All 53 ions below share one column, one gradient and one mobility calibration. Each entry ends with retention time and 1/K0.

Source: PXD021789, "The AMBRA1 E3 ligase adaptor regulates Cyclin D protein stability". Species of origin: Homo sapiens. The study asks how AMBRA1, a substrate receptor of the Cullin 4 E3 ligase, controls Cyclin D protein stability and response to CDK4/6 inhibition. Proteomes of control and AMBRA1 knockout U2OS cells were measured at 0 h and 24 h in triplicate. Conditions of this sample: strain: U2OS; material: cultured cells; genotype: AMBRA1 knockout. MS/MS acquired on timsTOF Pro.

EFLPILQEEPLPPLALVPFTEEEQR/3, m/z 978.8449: 42.1 min, 1/K0 1.035
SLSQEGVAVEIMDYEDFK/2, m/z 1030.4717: 28.6 min, 1/K0 1.180
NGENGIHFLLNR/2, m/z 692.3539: 19.0 min, 1/K0 1.014
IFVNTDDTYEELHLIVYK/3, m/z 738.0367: 28.2 min, 1/K0 0.987
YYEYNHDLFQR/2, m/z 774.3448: 16.2 min, 1/K0 1.056
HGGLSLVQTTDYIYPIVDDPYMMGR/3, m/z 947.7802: 32.0 min, 1/K0 1.022
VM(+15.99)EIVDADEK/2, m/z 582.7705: 8.5 min, 1/K0 0.908
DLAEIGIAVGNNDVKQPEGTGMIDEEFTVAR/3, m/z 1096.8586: 39.2 min, 1/K0 1.164
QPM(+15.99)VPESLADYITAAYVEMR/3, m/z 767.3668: 36.6 min, 1/K0 1.042
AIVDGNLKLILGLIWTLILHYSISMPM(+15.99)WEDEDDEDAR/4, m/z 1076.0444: 47.1 min, 1/K0 1.176
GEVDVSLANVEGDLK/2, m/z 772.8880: 22.9 min, 1/K0 1.040
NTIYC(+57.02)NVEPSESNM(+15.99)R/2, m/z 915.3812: 11.7 min, 1/K0 1.092
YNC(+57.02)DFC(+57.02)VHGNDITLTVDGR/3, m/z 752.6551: 21.0 min, 1/K0 0.924
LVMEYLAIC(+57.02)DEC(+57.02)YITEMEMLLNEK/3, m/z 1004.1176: 42.5 min, 1/K0 1.148
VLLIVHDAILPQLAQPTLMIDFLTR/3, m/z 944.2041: 42.4 min, 1/K0 1.078
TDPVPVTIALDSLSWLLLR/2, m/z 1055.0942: 47.1 min, 1/K0 1.255
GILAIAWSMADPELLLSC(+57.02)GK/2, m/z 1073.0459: 41.1 min, 1/K0 1.258
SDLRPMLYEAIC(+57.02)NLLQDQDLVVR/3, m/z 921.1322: 42.2 min, 1/K0 1.020
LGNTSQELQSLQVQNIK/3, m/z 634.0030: 34.7 min, 1/K0 0.898
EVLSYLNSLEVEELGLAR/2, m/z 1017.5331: 32.9 min, 1/K0 1.211
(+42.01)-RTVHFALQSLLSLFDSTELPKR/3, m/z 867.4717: 41.3 min, 1/K0 1.033
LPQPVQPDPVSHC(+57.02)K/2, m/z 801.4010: 12.1 min, 1/K0 1.051
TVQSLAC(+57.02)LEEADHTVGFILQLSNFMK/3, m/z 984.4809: 42.1 min, 1/K0 1.074
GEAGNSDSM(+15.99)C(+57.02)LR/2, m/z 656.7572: 0.9 min, 1/K0 0.928
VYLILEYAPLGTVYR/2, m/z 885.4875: 33.3 min, 1/K0 1.137
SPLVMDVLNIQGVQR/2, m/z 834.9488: 28.5 min, 1/K0 1.058
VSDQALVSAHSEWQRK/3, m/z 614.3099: 28.9 min, 1/K0 0.884
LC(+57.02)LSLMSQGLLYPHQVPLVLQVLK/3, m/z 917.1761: 38.7 min, 1/K0 1.051
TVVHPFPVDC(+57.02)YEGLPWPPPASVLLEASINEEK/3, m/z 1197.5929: 38.0 min, 1/K0 1.187
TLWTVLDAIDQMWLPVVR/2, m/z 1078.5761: 46.9 min, 1/K0 1.240
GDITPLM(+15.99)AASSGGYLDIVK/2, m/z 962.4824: 26.8 min, 1/K0 1.185
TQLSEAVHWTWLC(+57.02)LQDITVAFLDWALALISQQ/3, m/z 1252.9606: 47.6 min, 1/K0 1.207
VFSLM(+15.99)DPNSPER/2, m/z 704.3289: 15.9 min, 1/K0 0.980
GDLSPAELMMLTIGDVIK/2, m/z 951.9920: 43.5 min, 1/K0 1.174
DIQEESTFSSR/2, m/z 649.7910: 10.4 min, 1/K0 0.944
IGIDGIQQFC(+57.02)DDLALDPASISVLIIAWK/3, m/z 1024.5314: 46.5 min, 1/K0 1.202
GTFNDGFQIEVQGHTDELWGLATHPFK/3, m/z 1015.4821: 31.2 min, 1/K0 1.206
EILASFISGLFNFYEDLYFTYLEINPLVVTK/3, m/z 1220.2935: 47.2 min, 1/K0 1.239
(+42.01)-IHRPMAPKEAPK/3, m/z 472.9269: 11.0 min, 1/K0 0.861
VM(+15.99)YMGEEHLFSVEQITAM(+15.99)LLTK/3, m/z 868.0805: 34.9 min, 1/K0 0.984
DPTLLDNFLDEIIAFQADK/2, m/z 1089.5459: 46.8 min, 1/K0 1.248
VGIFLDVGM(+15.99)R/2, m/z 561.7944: 22.5 min, 1/K0 0.881
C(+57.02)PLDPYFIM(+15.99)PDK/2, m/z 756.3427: 22.3 min, 1/K0 1.030
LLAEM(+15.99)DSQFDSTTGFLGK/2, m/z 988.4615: 23.0 min, 1/K0 1.168
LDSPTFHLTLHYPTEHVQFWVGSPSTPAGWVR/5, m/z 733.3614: 30.6 min, 1/K0 1.026
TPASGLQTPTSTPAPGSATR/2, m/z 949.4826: 12.9 min, 1/K0 1.129
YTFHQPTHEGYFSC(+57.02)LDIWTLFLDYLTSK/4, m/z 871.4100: 45.1 min, 1/K0 0.949
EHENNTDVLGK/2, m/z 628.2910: 3.4 min, 1/K0 0.915
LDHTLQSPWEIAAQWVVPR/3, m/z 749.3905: 34.4 min, 1/K0 0.928
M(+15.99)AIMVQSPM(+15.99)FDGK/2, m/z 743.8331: 18.8 min, 1/K0 1.012
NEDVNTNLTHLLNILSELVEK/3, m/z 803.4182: 44.3 min, 1/K0 0.949
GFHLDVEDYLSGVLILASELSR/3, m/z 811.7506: 46.9 min, 1/K0 1.102
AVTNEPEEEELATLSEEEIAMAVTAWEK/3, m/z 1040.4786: 41.9 min, 1/K0 1.186